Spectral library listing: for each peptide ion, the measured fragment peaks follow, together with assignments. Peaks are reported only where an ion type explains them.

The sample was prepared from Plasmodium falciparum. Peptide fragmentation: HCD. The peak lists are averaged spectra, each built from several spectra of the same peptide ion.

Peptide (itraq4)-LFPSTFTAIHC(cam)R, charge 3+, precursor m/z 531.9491
110.072 | 1000 Imm-H; 145.108 | 458 cleaved tag; 175.119 | 344 y1; 230.198 | 121 a1; 236.609 | 341 y3++;
251.151 | 141 int IH; 258.194 | 292 b1; 298.099 | 148 int HC(cam); 318.125 | 159 y2-NH3; 335.151 | 284 y2;
405.263 | 541 b2; 455.184 | 194 y3-NH3; 472.210 | 599 y3; 571.338 | 226 b4-H2O; 585.295 | 374 y4;
589.346 | 107 b4; 656.332 | 398 y5; 672.387 | 251 b5-H2O; 690.398 | 116 b5; 757.380 | 346 y6
Confidence in the match: confident, 99%

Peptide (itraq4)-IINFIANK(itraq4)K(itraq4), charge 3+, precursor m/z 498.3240
145.109 | 515 cleaved tag; 258.193 | 143 b1; 291.215 | 1000 y1; 374.750 | 372 y4++; 431.292 | 391 y5++;
485.322 | 559 b3; 492.649 | 255 parent-NH3+++; 504.826 | 508 y6++; 553.335 | 176 y7-NH3++; 561.848 | 864 y7++;
563.412 | 255 y2; 604.393 | 417 a4; 618.391 | 989 y8++; 632.390 | 476 b4; 677.456 | 381 y3;
748.494 | 933 y4; 861.578 | 238 y5
Confidence in the match: confident, 99%

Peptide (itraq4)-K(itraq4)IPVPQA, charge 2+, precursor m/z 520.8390
145.108 | 100 cleaved tag; 198.124 | 126 int PQ-CO; 200.103 | 102 y2-H2O; 201.087 | 82 y2-NH3; 218.114 | 155 y2;
226.119 | 555 int PQ; 298.140 | 333 y3-NH3; 315.167 | 1000 y3; 363.760 | 550 b4++; 412.287 | 57 b5++;
417.307 | 151 b1; 476.316 | 175 b6++; 502.399 | 75 a2; 512.332 | 44 parent-NH3++; 530.392 | 436 b2;
698.519 | 275 a4; 726.514 | 838 b4
Confidence in the match: confident, 99%

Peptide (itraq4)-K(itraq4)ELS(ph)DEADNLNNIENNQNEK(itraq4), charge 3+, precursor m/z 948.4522
228.134 | 135 int NL; 229.093 | 175 int NN; 291.216 | 540 y1; 342.177 | 146 int NLN; 402.246 | 146 y2-H2O;
420.258 | 242 y2; 422.245 | 661 b5-H3PO4++; 486.765 | 262 b6-H3PO4++; 522.286 | 241 b7-H3PO4++; 534.301 | 380 y3;
546.351 | 139 b2; 579.798 | 865 b8-H3PO4++; 636.819 | 1000 b9-H3PO4++; 645.332 | 168 y4-NH3; 659.432 | 127 b3;
662.360 | 180 y4; 685.808 | 271 b9++; 693.362 | 344 b10-H3PO4++; 750.383 | 256 b11-H3PO4++; 776.403 | 228 y5;
807.404 | 388 b12-H3PO4++; 843.482 | 276 b5-H3PO4; 856.387 | 129 b12++; 873.419 | 135 y6-NH3; 890.446 | 379 y6;
1001.478 | 114 y7-H2O; 1002.468 | 222 y7-NH3; 1019.488 | 529 y7; 1132.573 | 120 y8; 1158.592 | 117 b8-H3PO4
Confidence in the match: confident, 99%